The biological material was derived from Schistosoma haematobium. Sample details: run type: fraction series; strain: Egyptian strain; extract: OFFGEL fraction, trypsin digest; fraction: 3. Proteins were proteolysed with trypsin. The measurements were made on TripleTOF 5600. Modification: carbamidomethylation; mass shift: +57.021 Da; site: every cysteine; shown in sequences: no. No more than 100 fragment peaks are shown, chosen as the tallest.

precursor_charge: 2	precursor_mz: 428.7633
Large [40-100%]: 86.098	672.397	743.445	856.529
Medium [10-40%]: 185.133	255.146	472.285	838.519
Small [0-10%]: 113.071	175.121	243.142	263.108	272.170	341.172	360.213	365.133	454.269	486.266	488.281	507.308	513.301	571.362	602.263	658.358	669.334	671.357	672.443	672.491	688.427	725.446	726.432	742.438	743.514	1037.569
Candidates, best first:
  IARRANR, leaning, 80%
  LKTELPR, doubtful, 10%
Fragment assignments (best match): {"Imm-L/I": 86.10, "y(1)": 175.12, "b(2)": 185.13, "y(3)": 360.21, "y(5)": 672.40, "y(6)-17": 726.43, "y(6)": 743.45, "prec": 856.53}